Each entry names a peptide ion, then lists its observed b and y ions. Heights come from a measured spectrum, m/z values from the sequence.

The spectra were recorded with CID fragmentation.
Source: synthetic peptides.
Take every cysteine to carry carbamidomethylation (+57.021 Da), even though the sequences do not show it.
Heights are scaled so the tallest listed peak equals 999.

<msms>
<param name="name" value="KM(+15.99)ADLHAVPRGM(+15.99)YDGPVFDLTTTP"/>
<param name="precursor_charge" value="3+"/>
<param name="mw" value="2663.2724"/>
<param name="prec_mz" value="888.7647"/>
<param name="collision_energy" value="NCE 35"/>
<mass>276.138 288.147 318.166 347.175 356.676 392.195 419.214 441.729 462.202 490.255 532.298 568.306 575.286 596.816 647.325 670.334 712.345 783.382 794.393 809.379 837.890 843.396 882.450 893.461 935.951 941.456 976.975 979.503 990.514 1009.485 1045.504 1047.536 1066.998 1159.560 1162.563 1174.064 1192.625 1224.588 1268.596 1325.626 1339.661 1472.661 1502.724 1529.683 1617.751 1771.825 1782.837</mass>
<relInt>4 1 9 2 11 14 13 11 31 6 18 21 6 5 18 11 267 999 41 287 68 39 14 7 170 19 20 7 17 127 35 35 182 13 24 276 37 287 5 4 8 4 4 1 3 1 2</relInt>
<ann>"b2" "b5++" "y3" "b3" "b6++" "b7++" "y4" "b8++" "b4" "b9++" "y5" "b10++" "b5" "b11++" "y6" "b12++" "b6" "b7" "y7" "b14++" "b15++" "y15++" "b8" "y8" "b17++" "y17++" "y18++" "b9" "y9" "b18++" "y19++" "y10" "b19++" "y21++" "y11" "b21++" "b11" "b22++" "y23++" "y12" "b12" "y13" "b13" "y14" "b14" "b16" "y16"</ann>
</msms>

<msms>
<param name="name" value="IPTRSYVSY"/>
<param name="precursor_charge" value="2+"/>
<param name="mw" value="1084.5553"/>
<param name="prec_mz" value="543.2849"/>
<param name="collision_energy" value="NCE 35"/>
<mass>182.081 211.144 269.113 312.192 359.698 368.182 409.232 438.217 452.748 468.293 486.743 531.245 555.325 618.277 718.388 774.378 817.457 875.426 904.489 972.479</mass>
<relInt>211 30 581 7 13 41 59 6 221 50 835 9 26 9 144 21 999 131 322 150</relInt>
<ann>"y1" "b2" "y2" "b3" "b6++" "y3" "b7++" "y7++" "b8++" "b4" "y8++" "y4" "b5" "y5" "b6" "y6" "b7" "y7" "b8" "y8"</ann>
</msms>

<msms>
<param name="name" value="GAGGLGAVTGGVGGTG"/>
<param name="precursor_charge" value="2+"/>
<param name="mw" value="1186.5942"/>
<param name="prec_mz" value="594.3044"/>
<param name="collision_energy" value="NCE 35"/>
<mass>177.087 186.087 234.108 243.109 291.130 356.193 390.198 413.214 447.220 484.251 504.241 583.320 605.289 684.367 704.357 741.389 775.394 798.410 832.416 897.479 945.500 954.500 1002.521 1011.522 1059.543 1112.569 1130.580</mass>
<relInt>12 14 38 54 135 210 87 106 116 341 450 599 999 508 407 97 189 81 277 712 49 129 31 126 14 1 1</relInt>
<ann>"y2" "b3" "y3" "b4" "y4" "b5" "y5" "b6" "y6" "b7" "y7" "b8" "y8" "b9" "y9" "b10" "y10" "b11" "y11" "b12" "y12" "b13" "y13" "b14" "y14" "b15" "y15"</ann>
</msms>

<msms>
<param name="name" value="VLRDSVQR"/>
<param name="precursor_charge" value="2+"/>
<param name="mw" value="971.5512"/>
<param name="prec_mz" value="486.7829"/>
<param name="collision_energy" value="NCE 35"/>
<mass>175.119 213.160 245.143 286.164 303.178 369.261 380.707 399.727 402.246 437.249 489.278 571.320 604.305 670.388 760.406 798.447 873.490</mass>
<relInt>639 205 49 197 120 363 209 114 227 125 70 125 602 571 199 999 11</relInt>
<ann>"y1" "b2" "y4++" "b5++" "y2" "b3" "y6++" "b7++" "y3" "y7++" "y4" "b5" "y5" "b6" "y6" "b7" "y7"</ann>
</msms>

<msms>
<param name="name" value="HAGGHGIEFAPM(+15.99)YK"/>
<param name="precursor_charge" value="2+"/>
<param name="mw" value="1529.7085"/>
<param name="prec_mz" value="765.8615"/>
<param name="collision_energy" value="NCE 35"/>
<mass>266.125 310.176 315.659 323.146 380.180 451.210 453.714 457.212 460.205 489.233 517.227 536.263 537.759 554.264 604.792 611.277 625.301 630.311 633.303 661.814 692.809 697.332 759.353 772.370 901.412 906.422 977.459 1014.496 1071.518 1074.512 1208.577 1221.547 1265.598 1322.620 1384.610 1393.657</mass>
<relInt>13 77 1 43 21 4 9 26 124 37 43 48 37 595 46 126 168 205 25 211 154 369 114 73 222 207 999 74 285 29 84 82 91 450 19 41</relInt>
<ann>"b3" "y2" "b7++" "b4" "b8++" "y7++" "b9++" "y3" "b5" "b10++" "b6" "y9++" "b11++" "y4" "y10++" "b12++" "y5" "b7" "y11++" "y12++" "b13++" "y13++" "b8" "y6" "y7" "b9" "b10" "y8" "y9" "b11" "y10" "b12" "y11" "y12" "b13" "y13"</ann>
</msms>

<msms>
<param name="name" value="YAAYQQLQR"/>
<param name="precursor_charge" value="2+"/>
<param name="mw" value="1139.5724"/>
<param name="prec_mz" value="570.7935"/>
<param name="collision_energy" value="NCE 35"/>
<mass>175.119 235.108 303.178 306.145 336.693 416.262 418.225 453.743 469.208 489.262 544.320 597.267 672.379 725.325 835.442 838.409 906.479 966.468 977.516</mass>
<relInt>92 509 273 380 55 245 72 387 156 88 506 122 867 90 720 154 999 185 62</relInt>
<ann>"y1" "b2" "y2" "b3" "y5++" "y3" "y6++" "y7++" "b4" "y8++" "y4" "b5" "y5" "b6" "y6" "b7" "y7" "b8" "y8"</ann>
</msms>

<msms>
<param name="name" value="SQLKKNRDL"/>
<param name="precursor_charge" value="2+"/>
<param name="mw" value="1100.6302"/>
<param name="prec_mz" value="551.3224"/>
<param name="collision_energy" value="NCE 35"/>
<mass>216.098 229.142 247.129 259.140 293.190 323.188 329.182 350.211 387.235 403.230 428.262 443.777 457.277 485.775 507.806 517.273 585.372 645.368 699.415 773.463 855.516 886.547 970.543 1014.605</mass>
<relInt>417 3 2 2 1 4 190 1 114 69 211 431 28 999 36 416 58 814 14 504 1 308 3 1</relInt>
<ann>"b2" "b4++" "y2" "y4++" "b5++" "y5++" "b3" "b6++" "y6++" "y3" "b7++" "y7++" "b4" "b8++" "y8++" "y4" "b5" "y5" "b6" "y6" "b7" "y7" "b8" "y8"</ann>
</msms>

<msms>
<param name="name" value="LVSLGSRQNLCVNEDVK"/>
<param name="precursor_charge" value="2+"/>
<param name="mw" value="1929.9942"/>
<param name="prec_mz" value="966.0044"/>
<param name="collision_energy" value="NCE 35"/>
<mass>300.192 361.208 413.276 421.248 470.297 478.270 490.251 534.812 545.763 557.329 604.294 614.827 664.361 703.362 713.430 721.383 731.359 759.870 785.904 816.412 841.489 843.417 859.928 863.393 892.952 909.462 955.532 976.477 1068.616 1090.520 1218.578 1228.647 1327.715 1374.679 1441.758 1461.711 1518.733 1570.801 1631.817 1685.828 1718.849 1784.896 1817.917</mass>
<relInt>19 78 11 3 18 8 54 7 5 19 236 39 21 132 132 40 64 89 65 119 104 156 389 289 65 45 165 58 555 67 51 257 481 23 149 23 52 193 6 999 22 127 1</relInt>
<ann>"b3" "y3" "b4" "b8++" "b5" "b9++" "y4" "b10++" "y9++" "b6" "y5" "b11++" "b12++" "y6" "b7" "b13++" "y12++" "y13++" "b14++" "y14++" "b8" "b15++" "y15++" "y7" "b16++" "y16++" "b9" "y8" "b10" "y9" "y10" "b11" "b12" "y11" "b13" "y12" "y13" "b14" "y14" "b15" "y15" "b16" "y16"</ann>
</msms>

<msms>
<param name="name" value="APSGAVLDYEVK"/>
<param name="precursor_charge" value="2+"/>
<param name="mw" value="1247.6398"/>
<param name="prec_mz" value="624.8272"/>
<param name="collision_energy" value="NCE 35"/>
<mass>246.181 256.129 313.151 375.224 383.703 384.188 433.237 468.755 483.256 497.266 538.287 540.782 589.309 596.340 653.314 711.367 766.398 865.467 874.430 936.504 993.525 1003.473 1080.557 1102.542 1177.610</mass>
<relInt>163 43 98 27 5 167 12 4 242 18 346 29 999 134 346 224 881 672 24 152 273 252 486 89 12</relInt>
<ann>"y2" "b3" "b4" "y3" "y6++" "b5" "y7++" "y8++" "b6" "y9++" "y4" "y10++" "y11++" "b7" "y5" "b8" "y6" "y7" "b9" "y8" "y9" "b10" "y10" "b11" "y11"</ann>
</msms>

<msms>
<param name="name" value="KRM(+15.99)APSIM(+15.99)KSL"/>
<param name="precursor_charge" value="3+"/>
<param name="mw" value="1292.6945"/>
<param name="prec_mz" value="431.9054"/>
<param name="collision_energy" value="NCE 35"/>
<mass>132.102 143.105 174.118 219.134 247.636 252.142 285.203 300.668 304.178 344.184 347.229 396.220 400.726 431.739 474.244 494.264 503.276 505.256 538.291 581.807 583.307 600.329 607.348 687.361 694.380 791.433 800.445 862.470 947.480</mass>
<relInt>27 1 9 130 3 21 11 51 35 60 18 85 98 3 67 95 40 16 999 236 55 6 62 7 54 23 18 1 11</relInt>
<ann>"y1" "b2++" "y3++" "y2" "y4++" "b4++" "b2" "b5++" "y5++" "b6++" "y3" "y7++" "b7++" "y8++" "b8++" "y4" "b4" "y9++" "b9++" "b10++" "y10++" "b5" "y5" "b6" "y6" "y7" "b7" "y8" "b8"</ann>
</msms>